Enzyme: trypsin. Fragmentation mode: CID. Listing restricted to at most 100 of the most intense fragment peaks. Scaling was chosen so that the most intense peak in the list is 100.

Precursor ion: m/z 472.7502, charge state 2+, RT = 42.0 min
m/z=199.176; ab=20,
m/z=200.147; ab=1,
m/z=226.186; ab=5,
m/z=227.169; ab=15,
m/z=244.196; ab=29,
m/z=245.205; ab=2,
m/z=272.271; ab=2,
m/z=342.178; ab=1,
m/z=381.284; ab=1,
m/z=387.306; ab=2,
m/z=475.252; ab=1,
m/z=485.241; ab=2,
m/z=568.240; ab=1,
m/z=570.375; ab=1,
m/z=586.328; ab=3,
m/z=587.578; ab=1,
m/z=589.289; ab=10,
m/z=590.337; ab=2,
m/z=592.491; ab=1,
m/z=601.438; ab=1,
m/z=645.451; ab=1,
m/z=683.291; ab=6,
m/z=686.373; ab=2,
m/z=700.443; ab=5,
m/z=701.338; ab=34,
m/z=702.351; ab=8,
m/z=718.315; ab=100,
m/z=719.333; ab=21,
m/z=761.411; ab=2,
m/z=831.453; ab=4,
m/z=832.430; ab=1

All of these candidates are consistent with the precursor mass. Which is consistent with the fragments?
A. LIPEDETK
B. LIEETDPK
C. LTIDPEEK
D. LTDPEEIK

LIEETDPK, option B. Matches among the b and y ions: 2 for A, 5 for B, 0 for C and 0 for D.

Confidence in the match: fairly high, 95%
Interpreted peaks:
* 199.18 = a2
* 227.17 = b2
* 342.18 = y3-NH3
* 586.33 = b5
* 589.29 = y5
* 701.34 = b6
* 702.35 = b6+i
* 718.32 = y6